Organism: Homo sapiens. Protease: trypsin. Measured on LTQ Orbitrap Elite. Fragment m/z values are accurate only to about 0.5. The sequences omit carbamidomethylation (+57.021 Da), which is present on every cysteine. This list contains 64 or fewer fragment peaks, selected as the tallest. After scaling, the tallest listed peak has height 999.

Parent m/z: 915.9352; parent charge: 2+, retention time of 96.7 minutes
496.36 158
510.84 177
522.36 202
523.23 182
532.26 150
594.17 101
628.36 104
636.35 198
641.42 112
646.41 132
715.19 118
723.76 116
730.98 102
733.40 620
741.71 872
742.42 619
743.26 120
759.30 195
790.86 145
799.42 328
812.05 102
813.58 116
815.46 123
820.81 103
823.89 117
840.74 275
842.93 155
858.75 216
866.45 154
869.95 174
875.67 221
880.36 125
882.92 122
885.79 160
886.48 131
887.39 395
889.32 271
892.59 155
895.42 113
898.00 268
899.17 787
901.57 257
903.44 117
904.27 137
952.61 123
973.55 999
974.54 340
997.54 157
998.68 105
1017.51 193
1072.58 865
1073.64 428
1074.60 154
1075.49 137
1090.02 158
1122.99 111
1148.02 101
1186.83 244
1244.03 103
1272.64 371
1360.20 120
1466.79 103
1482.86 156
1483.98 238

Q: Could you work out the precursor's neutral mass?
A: Result 1829.856 Da; calc: (m/z − 1.00728) × 2.

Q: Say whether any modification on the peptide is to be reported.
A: No.

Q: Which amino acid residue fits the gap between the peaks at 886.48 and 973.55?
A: The interval measures 87.07 and matches serine (S), residue mass 87.03.

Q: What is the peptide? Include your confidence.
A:
1. GGSFPLSIVSSYNTCNK | 99%

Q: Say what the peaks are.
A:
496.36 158 unknown
510.84 177 unknown
522.36 202 y4
523.23 182 unknown
532.26 150 unknown
594.17 101 unknown
628.36 104 b7-18
636.35 198 y5
641.42 112 unknown
646.41 132 b7
715.19 118 unknown
723.76 116 unknown
730.98 102 unknown
733.40 620 unknown
741.71 872 unknown
742.42 619 unknown
743.26 120 unknown
759.30 195 unknown
790.86 145 unknown
799.42 328 y6
812.05 102 unknown
813.58 116 unknown
815.46 123 y14^2+
820.81 103 unknown
823.89 117 unknown
840.74 275 unknown
842.93 155 unknown
858.75 216 unknown
866.45 154 unknown
869.95 174 unknown
875.67 221 unknown
880.36 125 unknown
882.92 122 unknown
885.79 160 unknown
886.48 131 y7
887.39 395 y16^2+
889.32 271 unknown
892.59 155 unknown
895.42 113 unknown
898.00 268 unknown
899.17 787 unknown
901.57 257 unknown
903.44 117 unknown
904.27 137 unknown
952.61 123 unknown
973.55 999 y8
974.54 340 y8 isotope
997.54 157 unknown
998.68 105 unknown
1017.51 193 unknown
1072.58 865 y9
1073.64 428 y9 isotope
1074.60 154 unknown
1075.49 137 unknown
1090.02 158 unknown
1122.99 111 unknown
1148.02 101 unknown
1186.83 244 unknown
1244.03 103 unknown
1272.64 371 y11
1360.20 120 unknown
1466.79 103 unknown
1482.86 156 y13
1483.98 238 unknown

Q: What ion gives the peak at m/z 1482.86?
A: The ion y13 gives the peak at m/z 1482.86; it corresponds to the last 13 residues (PLSIVSSYNTCNK), charge 1+.

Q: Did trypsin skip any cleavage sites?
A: Count: 0.